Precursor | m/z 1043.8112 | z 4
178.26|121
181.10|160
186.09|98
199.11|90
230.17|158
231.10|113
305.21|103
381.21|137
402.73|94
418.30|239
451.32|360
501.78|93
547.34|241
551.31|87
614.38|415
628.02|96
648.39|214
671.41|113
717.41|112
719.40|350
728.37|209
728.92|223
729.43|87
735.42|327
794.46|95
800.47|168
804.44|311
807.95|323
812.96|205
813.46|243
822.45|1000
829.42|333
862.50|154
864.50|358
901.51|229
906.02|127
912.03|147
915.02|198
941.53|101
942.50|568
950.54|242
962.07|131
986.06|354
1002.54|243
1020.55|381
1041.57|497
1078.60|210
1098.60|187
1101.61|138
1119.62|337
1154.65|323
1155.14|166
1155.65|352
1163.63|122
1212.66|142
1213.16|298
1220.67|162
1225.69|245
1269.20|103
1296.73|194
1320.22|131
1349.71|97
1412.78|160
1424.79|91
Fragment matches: y1 451.32, y2 614.38, y3 800.47, y4 901.51, y11^2 812.96, y12^2 862.50, y13^2 912.03, y15^2 1041.57, y16^2 1098.60, y17^2 1155.14, y18^2 1212.66, y19^2 1269.20, b1 418.30, b2 547.34, b3 648.39, b4 735.42, b5 822.45, b7 1020.55, b8 1119.62, b9 1220.67, b10 1349.71, y8-H2O 1296.73, b4-H2O 717.41, b5-H2O 804.44, b7-H2O 1002.54, b8-H2O 1101.61, a5 794.46, internal PT-H2O 181.10, internal GQ 186.09, internal PT 199.11, internal ET 231.10, intact tag 305.21, y11^2 M+1 813.46, y17^2 M+1 1155.65, y18^2 M+1 1213.16
Best match: (tmtpro)-IETSSPTVTEGQTLDLNC(cam)VVVGRPQATITWYK(tmtpro) 0.99
Calculated mass: 4171.2120 Da
Error: +0.9 ppm
Share of listed intensity explained: 59%
Bonds covered: 21 of 31
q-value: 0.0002
Protein match: Basement membrane-specific heparan sulfate proteoglycan core protein (Hspg2, E9PZ16)
Precursor neutral mass: 4171.216 Da

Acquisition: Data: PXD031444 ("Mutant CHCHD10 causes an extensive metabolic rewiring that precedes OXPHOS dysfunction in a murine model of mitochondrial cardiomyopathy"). The sample was taken from Mus musculus. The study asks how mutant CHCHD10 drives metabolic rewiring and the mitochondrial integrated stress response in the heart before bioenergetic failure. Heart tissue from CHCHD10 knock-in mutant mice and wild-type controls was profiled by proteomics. Experimental condition: material: heart. The protease here was trypsin. Recorded with HCD fragmentation (instrument: Orbitrap Fusion Lumos).